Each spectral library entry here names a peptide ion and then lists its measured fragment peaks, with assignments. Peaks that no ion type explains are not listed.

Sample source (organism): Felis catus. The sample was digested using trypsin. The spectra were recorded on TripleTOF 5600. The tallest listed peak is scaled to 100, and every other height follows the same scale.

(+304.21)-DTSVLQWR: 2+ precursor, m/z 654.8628
158.0911 / 4 = y1-17,
159.0911 / 6 = imm. W,
175.1188 / 13 = y1,
344.1748 / 8 = y2-17,
361.2019 / 6 = y2,
420.2388 / 22 = b1,
472.2301 / 3 = y3-17,
489.2468 / 2 = y3,
521.2823 / 2 = b2,
590.3028 / 4 = b3-18,
602.3329 / 2 = y4,
608.3238 / 7 = b3,
689.3693 / 4 = b4-18,
707.3842 / 13 = b4,
788.4336 / 6 = y6,
820.4622 / 6 = b5,
872.4575 / 2 = y7-17,
889.4807 / 22 = y7,
948.5255 / 5 = b6,
1308.7217 / 100 = parent
Estimated confidence: almost certain, 99%

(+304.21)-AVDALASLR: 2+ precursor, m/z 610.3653
175.1176 / 96 = y1,
271.1817 / 23 = y2-17,
305.2082 / 15 = tag ion,
348.2512 / 14 = a1,
358.2044 / 17 = y3-17,
376.2553 / 29 = b1,
446.2668 / 14 = y4,
475.3133 / 18 = b2,
559.3459 / 22 = y5,
590.3446 / 52 = b3,
630.3867 / 100 = y6,
661.3717 / 48 = b4,
745.4196 / 31 = y7,
774.4600 / 20 = b5,
844.4728 / 37 = y8,
845.4903 / 23 = b6
Estimated confidence: almost certain, 99%